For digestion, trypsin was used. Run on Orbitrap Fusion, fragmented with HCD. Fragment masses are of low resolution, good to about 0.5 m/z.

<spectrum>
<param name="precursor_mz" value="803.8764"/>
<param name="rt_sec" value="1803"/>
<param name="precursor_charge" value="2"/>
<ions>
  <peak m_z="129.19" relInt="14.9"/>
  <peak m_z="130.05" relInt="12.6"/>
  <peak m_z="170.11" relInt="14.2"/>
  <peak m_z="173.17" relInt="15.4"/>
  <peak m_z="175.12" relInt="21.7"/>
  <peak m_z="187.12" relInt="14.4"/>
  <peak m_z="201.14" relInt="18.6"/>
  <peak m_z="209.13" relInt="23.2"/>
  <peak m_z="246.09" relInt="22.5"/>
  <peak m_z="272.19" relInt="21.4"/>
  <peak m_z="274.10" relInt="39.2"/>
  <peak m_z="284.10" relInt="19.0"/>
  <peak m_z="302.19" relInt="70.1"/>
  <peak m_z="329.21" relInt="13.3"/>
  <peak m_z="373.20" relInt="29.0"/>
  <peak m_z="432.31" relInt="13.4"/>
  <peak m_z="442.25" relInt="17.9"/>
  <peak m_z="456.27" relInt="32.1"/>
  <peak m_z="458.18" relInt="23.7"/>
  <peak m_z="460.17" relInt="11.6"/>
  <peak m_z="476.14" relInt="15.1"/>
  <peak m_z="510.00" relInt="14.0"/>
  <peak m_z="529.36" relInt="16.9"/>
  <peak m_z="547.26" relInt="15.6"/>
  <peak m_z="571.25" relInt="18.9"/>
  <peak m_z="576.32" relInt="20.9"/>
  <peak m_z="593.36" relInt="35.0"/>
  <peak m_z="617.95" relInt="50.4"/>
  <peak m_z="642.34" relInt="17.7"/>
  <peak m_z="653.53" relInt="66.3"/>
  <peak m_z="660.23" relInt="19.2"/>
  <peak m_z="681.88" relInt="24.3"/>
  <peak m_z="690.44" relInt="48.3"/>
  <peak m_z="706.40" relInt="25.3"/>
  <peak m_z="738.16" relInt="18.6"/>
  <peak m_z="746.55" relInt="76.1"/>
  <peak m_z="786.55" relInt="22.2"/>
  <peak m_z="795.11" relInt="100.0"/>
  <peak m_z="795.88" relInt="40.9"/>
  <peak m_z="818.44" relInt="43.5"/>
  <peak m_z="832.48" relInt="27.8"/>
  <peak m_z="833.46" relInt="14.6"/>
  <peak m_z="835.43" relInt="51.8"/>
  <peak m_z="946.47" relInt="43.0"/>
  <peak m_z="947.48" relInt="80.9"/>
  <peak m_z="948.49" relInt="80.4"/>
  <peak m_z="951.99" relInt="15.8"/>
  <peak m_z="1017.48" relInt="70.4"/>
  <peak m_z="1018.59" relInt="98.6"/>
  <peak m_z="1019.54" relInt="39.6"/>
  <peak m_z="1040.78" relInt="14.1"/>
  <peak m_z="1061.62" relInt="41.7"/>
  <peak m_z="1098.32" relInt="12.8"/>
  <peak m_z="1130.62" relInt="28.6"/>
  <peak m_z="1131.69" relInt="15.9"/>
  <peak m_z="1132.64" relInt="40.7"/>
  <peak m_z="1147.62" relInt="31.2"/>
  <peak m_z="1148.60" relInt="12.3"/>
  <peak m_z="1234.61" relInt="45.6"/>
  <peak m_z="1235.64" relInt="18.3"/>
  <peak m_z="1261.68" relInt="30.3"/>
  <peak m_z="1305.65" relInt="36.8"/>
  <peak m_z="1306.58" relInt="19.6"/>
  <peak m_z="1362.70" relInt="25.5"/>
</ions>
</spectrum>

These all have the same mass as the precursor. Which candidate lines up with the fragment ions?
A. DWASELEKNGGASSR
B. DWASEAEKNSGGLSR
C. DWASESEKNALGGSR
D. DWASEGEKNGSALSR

The answer is B, DWASEAEKNSGGLSR.

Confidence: 99%
Fragment assignments: y1 = 175.12 | y4 = 432.31 | y6 = 576.32 | y7 = 690.44 | y8 = 818.44 | y9 = 947.48 | y10 = 1018.59 | y10 2+ = 510.00 | y11 = 1147.62 | y12 = 1234.61 | y12 2+ = 617.95 | y13 = 1305.65 | y13 2+ = 653.53 | y14 2+ = 746.55 | b2 = 302.19 | b3 = 373.20 | b4 = 460.17 | b6 = 660.23 | y11-NH3 = 1130.62 | b2-H2O = 284.10 | b4-H2O = 442.25 | b5-H2O = 571.25 | b6-H2O = 642.34 | a2 = 274.10 | p-H2O 2+ = 795.11 | y10 M+1 = 1019.54 | y11-NH3 M+1 = 1131.69 | y11 M+1 = 1148.60 | y12 M+1 = 1235.64 | y13 M+1 = 1306.58